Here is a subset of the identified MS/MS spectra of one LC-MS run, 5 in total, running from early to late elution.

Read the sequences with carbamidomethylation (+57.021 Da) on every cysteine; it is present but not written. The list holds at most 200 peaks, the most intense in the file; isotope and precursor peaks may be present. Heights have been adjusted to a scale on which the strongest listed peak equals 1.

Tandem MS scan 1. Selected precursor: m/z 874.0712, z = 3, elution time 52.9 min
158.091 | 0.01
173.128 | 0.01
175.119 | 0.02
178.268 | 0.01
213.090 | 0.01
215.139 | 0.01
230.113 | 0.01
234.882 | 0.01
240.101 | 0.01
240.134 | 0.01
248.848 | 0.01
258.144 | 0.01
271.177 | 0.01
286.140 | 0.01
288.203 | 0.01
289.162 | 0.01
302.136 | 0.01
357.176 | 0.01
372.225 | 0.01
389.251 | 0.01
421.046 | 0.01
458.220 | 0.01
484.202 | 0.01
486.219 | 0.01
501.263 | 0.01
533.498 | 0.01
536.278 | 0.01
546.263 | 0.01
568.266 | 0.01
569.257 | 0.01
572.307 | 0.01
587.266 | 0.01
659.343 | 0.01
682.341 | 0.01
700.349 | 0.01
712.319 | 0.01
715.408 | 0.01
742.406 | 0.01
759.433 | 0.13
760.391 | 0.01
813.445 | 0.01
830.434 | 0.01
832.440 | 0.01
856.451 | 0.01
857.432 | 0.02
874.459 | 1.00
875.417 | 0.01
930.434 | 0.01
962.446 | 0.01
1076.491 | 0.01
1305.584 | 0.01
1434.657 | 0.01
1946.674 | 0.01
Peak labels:
175.119 y1 +R
289.162 y2 +N
546.263 y4 +QE
659.343 y5 +I
760.391 y6 +T
962.446 y8 +SD
1076.491 y9 +N
1305.584 y11 +TQ
1434.657 y12 +E
258.144 b2 +EK
158.091 y1-17
240.134 b2-18
484.202 b4-18
712.319 b6-18
357.176 internal EVQ
458.220 internal QSIE
Possible sequences:
- EKEDEVQQSIETQNSDTIQENR: 0.90
Mods: none
Observed mass: 2619.192 Da

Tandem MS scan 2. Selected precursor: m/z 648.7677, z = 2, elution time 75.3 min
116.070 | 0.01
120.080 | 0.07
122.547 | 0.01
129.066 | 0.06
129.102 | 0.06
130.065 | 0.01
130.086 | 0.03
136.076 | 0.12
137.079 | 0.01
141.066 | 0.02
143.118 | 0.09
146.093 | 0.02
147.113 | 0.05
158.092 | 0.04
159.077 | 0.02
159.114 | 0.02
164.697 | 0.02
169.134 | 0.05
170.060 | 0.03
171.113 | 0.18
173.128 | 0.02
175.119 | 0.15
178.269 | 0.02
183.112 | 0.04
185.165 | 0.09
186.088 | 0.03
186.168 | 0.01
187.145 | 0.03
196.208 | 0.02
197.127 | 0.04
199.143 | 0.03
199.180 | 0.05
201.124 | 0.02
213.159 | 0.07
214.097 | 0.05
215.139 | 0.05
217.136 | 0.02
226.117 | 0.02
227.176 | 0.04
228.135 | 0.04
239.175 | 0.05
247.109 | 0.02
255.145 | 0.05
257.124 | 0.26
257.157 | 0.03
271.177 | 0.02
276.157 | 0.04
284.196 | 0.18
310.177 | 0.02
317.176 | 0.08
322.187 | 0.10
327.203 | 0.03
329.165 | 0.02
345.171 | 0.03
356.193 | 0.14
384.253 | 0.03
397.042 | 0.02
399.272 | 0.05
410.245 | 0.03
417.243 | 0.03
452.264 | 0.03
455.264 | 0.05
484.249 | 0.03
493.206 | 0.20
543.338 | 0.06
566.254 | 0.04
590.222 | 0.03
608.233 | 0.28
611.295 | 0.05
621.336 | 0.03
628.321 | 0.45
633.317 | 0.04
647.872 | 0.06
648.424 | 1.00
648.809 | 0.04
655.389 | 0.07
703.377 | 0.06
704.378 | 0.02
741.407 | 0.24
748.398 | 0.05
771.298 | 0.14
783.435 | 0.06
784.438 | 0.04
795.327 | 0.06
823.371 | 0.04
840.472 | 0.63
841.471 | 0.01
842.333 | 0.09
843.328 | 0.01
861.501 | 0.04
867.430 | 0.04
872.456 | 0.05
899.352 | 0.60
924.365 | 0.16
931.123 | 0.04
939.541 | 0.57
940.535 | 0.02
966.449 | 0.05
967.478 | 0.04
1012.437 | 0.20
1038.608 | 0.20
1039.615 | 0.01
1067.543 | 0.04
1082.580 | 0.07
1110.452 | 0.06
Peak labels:
175.119 y1 +R
322.187 y2 +F
566.254 y4 +ED
795.327 y6 +ND
924.365 y7 +E
1110.452 y8 +W
158.092 y1-17
345.171 a2
120.080 imm(F)
Possible sequences:
- WWENDEDFR: 0.90
Mods: none
Observed mass: 1295.521 Da
Probably mixed in: GAQVVVIPAGMPR [z=2] - b2 129.066, b3 257.124, b4 356.193, b5 455.264, y6 628.321, y7 741.407, y8 840.472, y9 939.541, y10 1038.608

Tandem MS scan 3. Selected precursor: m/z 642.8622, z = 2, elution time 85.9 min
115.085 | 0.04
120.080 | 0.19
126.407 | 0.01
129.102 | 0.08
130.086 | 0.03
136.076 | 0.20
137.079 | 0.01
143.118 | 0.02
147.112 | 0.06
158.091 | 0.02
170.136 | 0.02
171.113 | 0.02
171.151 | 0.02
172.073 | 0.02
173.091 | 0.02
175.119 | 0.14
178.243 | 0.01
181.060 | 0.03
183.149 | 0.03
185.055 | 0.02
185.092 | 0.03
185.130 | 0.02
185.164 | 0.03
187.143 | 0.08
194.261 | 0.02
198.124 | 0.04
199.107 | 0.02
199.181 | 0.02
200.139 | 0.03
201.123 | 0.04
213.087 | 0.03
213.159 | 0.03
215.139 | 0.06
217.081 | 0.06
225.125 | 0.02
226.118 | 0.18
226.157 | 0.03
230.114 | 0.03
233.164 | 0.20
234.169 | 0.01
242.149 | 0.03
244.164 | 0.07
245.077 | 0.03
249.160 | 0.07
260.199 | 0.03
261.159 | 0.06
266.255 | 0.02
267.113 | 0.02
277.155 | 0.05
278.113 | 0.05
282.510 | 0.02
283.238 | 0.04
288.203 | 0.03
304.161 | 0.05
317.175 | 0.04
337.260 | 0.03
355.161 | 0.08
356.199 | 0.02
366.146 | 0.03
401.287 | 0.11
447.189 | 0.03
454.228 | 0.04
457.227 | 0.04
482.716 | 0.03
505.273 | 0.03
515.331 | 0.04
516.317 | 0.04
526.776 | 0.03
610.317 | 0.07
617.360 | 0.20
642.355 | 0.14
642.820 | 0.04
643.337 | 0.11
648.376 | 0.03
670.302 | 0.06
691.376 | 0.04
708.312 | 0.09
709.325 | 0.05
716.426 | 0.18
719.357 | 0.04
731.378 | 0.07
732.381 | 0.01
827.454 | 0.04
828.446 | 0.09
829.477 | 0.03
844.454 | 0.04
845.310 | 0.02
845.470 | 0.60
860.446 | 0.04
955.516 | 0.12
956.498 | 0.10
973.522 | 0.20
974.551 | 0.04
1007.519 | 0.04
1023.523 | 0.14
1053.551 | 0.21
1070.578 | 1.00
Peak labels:
175.119 y1 +R
288.203 y2 +L
401.287 y3 +I
516.317 y4 +D
617.360 y5 +T
716.426 y6 +V
845.470 y7 +E
973.522 y8 +Q
1070.578 y9 +P
215.139 b2 +LT
158.091 y1-17
827.454 y7-18
828.446 y7-17
955.516 y8-18
956.498 y8-17
1053.551 y9-17
187.143 a2
171.113 internal TP-28
198.124 internal PQ-28
199.107 internal TP
201.123 internal VT
217.081 internal TD
226.118 internal PQ
355.161 internal PQE
454.228 internal PQEV
670.302 internal PQEVTD
Possible sequences:
- LTPQEVTDILR: 0.99
Mods: none
Observed mass: 1283.710 Da

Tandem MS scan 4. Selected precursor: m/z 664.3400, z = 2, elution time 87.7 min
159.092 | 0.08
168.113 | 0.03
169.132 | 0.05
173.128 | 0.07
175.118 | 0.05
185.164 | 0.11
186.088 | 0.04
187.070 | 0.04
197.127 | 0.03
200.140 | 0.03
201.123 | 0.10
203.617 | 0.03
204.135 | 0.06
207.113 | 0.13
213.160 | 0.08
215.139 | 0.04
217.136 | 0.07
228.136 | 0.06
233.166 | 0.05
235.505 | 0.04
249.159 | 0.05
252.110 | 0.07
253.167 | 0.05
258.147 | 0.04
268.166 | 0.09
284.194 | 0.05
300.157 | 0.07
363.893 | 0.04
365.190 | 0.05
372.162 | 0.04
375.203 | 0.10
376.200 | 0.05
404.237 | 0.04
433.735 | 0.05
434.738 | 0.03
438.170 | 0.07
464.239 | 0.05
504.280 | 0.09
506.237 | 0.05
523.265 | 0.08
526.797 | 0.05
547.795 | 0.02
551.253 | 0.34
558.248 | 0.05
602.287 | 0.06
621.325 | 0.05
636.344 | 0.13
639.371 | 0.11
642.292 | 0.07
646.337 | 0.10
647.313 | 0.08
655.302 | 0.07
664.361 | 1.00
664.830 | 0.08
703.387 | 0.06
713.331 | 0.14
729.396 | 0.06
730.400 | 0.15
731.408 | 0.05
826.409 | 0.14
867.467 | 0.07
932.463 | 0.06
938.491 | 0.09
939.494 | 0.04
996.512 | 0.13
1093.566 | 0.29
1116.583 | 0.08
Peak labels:
365.190 y3 +MSK
642.292 y5 +YN
713.331 y6 +A
826.409 y7 +L
996.512 y9 +GL
1093.566 y10 +P
207.113 a2
268.166 internal PGL
284.194 internal GLL
Possible sequences:
- SFPGLLAYNMSK: 0.99
Mods: none
Observed mass: 1326.665 Da

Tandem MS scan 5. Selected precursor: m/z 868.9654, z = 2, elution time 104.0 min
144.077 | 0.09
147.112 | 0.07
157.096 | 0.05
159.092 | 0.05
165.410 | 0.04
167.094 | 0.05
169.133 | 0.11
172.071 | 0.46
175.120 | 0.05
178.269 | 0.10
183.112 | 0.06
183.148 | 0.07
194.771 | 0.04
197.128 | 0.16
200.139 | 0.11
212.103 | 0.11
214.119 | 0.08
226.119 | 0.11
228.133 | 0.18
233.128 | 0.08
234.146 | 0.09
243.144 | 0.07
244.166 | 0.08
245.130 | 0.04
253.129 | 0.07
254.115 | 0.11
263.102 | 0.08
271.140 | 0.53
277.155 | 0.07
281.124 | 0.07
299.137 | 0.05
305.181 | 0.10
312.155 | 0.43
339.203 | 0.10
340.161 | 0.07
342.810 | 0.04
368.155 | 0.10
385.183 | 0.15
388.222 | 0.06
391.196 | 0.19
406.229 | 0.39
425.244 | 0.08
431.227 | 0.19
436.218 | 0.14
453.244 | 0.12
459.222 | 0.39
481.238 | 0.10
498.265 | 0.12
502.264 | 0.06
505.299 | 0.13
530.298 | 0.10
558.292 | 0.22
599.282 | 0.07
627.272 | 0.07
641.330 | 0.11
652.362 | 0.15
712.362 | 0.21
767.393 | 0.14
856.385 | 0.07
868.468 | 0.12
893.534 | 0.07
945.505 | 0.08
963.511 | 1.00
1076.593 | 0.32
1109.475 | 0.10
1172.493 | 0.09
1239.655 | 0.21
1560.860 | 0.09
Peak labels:
147.112 y1 +K
234.146 y2 +S
305.181 y3 +A
406.229 y4 +T
505.299 y5 +V
652.362 y6 +F
767.393 y7 +D
963.511 y9 +PV
1076.593 y10 +L
1239.655 y11 +Y
172.071 b2 +NG
271.140 b3 +V
385.183 b4 +N
498.265 b5 +L
388.222 y4-18
945.505 y9-18
253.129 b3-18
254.115 b3-17
368.155 b4-17
481.238 b5-17
144.077 a2
243.144 a3
157.096 internal GV
169.133 internal PV-28
197.128 internal PV
200.139 internal NL-28
214.119 internal VN
228.133 internal NL
263.102 internal DF
277.155 internal LY
312.155 internal PVD
391.196 internal NLY
459.222 internal PVDF
558.292 internal PVDFV
Possible sequences:
- NGVNLYLPVDFVTASK: 0.99
Mods: none
Observed mass: 1735.916 Da

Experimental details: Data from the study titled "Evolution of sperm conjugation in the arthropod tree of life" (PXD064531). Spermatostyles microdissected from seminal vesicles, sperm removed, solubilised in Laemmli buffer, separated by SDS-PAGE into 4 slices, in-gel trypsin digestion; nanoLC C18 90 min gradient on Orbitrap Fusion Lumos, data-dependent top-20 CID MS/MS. Proteins were proteolysed with trypsin. Instrument for these spectra: Orbitrap Fusion Lumos.